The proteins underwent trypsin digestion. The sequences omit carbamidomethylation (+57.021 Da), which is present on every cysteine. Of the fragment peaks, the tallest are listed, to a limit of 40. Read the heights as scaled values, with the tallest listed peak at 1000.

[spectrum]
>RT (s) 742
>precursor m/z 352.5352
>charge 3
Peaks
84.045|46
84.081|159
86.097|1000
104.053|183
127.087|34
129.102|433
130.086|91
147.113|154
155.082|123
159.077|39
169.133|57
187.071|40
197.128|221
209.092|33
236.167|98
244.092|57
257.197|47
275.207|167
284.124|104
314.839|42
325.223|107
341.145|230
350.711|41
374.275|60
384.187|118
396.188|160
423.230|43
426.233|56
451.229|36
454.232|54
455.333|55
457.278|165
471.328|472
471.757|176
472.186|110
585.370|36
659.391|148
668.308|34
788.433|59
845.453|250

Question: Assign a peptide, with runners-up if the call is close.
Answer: IPGEGMPVKK
P(correct): 99%

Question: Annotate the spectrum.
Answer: 147.113 [y1] | 275.207 [y2] | 374.275 [y3] | 471.328 [y4] | 236.167 [y4^2] | 659.391 [y6] | 788.433 [y7] | 845.453 [y8] | 423.230 [y8^2] | 471.757 [y9^2] | 314.839 [y9^3] | 454.232 [b5] | 129.102 [y1-H2O] | 130.086 [y1-NH3] | 257.197 [y2-H2O] | 426.233 [a5] | 127.087 [internal-PG-CO] | 155.082 [internal-PG] | 159.077 [internal-GE-CO] | 169.133 [internal-PV-CO] | 187.071 [internal-GE] | 197.128 [internal-PV] | 244.092 [internal-GEG] | 284.124 [internal-PGE] | 325.223 [internal-PVK] | 341.145 [internal-PGEG] | 472.186 [internal-PGEGM] | 84.045 [imm. E-H2O] | 84.081 [imm. K-NH3] | 86.097 [imm. L/I] | 104.053 [imm. M]